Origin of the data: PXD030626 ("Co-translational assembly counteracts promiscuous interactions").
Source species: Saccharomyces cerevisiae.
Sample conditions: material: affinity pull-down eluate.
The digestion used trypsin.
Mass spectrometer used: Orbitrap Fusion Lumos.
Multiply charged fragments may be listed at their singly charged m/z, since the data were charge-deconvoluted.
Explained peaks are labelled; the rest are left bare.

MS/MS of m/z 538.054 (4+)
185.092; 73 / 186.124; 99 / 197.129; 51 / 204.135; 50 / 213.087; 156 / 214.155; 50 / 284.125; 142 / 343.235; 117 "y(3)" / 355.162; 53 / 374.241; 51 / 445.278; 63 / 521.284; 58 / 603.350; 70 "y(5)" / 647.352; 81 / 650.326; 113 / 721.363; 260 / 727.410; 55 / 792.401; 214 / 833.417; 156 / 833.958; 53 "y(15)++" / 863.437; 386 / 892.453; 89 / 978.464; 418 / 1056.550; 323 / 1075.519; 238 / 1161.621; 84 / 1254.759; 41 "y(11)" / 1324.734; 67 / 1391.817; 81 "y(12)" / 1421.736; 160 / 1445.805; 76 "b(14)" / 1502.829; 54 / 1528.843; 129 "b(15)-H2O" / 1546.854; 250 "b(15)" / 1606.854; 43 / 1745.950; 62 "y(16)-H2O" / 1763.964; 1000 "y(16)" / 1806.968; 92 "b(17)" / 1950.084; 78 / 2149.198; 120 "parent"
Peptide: SLGKPGSMHLRPIATPYPVK (strong, 90%)
Formula: C98H161N27O25S
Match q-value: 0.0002
Source protein: Acetyl-CoA carboxylase (ACC1, Q00955)
Species: Saccharomyces cerevisiae
Observed mass: 2148.187 Da
Order not shown by the fragments: S1-K4, G6-M8, L10-A14, P16-Y17, P18-K20